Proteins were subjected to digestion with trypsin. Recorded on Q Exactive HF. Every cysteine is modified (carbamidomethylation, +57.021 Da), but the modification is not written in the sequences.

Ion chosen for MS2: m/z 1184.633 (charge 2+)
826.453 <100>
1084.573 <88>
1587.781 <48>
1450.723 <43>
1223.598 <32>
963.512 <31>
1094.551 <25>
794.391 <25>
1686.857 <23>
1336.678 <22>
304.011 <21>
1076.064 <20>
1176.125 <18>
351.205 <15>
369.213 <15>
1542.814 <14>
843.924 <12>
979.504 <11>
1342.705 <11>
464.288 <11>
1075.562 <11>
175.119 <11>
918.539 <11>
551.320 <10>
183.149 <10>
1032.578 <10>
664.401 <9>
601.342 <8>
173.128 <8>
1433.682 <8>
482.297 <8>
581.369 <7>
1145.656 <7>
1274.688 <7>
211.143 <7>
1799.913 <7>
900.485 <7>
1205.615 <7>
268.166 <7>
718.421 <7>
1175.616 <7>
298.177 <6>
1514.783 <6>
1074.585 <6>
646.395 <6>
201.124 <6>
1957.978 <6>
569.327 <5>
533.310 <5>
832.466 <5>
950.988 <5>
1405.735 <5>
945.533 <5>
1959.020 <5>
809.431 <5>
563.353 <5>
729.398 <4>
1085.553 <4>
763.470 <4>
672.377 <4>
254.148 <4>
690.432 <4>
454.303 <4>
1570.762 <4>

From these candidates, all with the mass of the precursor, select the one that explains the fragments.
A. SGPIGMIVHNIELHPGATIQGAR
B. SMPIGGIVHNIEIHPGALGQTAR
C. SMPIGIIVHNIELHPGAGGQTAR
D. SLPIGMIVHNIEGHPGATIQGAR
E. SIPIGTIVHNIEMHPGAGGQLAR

Candidate E. Matched fragment ions of the b and y series: 1 for A, 1 for B, 2 for C, 7 for D and 29 for E.

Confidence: confident, 99%
Fragment ions: {"y1": 175.12, "y6": 601.34, "y7": 672.38, "y8": 729.40, "y9": 826.45, "y10": 963.51, "y11": 1094.55, "y12": 1223.60, "y13": 1336.68, "y14": 1450.72, "y15": 1587.78, "y15^2+": 794.39, "y16": 1686.86, "y16^2+": 843.92, "y17": 1799.91, "y17^2+": 900.49, "y18^2+": 950.99, "y19": 1957.98, "y19^2+": 979.50, "y21^2+": 1084.57, "b2": 201.12, "b3": 298.18, "b6": 569.33, "b9": 918.54, "b10": 1032.58, "b11": 1145.66, "b12": 1274.69, "b13": 1405.74, "b14": 1542.81, "y9-NH3": 809.43, "y14-NH3": 1433.68, "y15-NH3": 1570.76, "y21-H2O^2+": 1075.56, "y21-NH3^2+": 1076.06, "b6-H2O": 551.32, "b7-H2O": 664.40, "b8-H2O": 763.47, "a2": 173.13, "prec-H2O^2+": 1175.62, "prec-NH3^2+": 1176.13, "int IP-CO": 183.15, "int IP": 211.14, "int PIG": 268.17, "int PIGT": 369.21, "int PIGTI": 482.30, "int PIGTIV": 581.37}